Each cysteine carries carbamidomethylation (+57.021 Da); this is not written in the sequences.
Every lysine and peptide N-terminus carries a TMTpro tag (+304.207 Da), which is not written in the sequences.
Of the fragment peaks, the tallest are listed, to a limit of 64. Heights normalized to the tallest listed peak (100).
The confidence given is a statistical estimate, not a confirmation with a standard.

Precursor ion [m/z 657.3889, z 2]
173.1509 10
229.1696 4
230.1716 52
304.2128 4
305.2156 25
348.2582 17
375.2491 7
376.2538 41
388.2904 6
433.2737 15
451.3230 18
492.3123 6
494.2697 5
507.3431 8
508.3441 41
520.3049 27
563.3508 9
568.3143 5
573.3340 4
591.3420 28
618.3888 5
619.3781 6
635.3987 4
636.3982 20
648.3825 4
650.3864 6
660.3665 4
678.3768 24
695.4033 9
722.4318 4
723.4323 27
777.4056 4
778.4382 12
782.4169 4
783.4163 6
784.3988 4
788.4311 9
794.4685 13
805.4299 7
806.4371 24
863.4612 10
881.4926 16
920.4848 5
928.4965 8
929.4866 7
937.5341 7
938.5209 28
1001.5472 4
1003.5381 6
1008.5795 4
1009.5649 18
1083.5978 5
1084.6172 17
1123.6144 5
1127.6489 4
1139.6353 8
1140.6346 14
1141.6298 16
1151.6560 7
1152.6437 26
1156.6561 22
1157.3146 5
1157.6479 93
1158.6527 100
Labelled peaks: y1 = 451.3230, y2 = 508.3441, y3 = 636.3982, y4 = 723.4323, y5 = 794.4685, y6 = 881.4926, y7 = 938.5209, b1 = 376.2538, b2 = 433.2737, b3 = 520.3049, b4 = 591.3420, b5 = 678.3768, b6 = 806.4371, b7 = 863.4612, y3-H2O = 618.3888, y3-NH3 = 619.3781, b4-H2O = 573.3340, b5-H2O = 660.3665, b6-H2O = 788.4311, a1 = 348.2582, a3 = 492.3123, a4 = 563.3508, a6 = 778.4382, parent-H2O++ = 648.3825, whole tag = 305.2156
Peptide: AGSASQGK 0.99
Modified residues: only the fixed ones
Elemental formula: C43[13C]14H98N12[15N]4O18
Bond coverage: 7 of 7
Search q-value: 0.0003
Source protein: G protein-regulated inducer of neurite outgrowth 1 (Gprin1, Q3UNH4)
Species: Mus musculus
Observed mass: 1312.763 Da

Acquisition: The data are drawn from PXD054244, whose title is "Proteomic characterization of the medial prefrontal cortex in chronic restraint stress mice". The sample originates from Mus musculus. Enzyme used for proteolysis: trypsin. The instrument in this experiment was Orbitrap Fusion Lumos.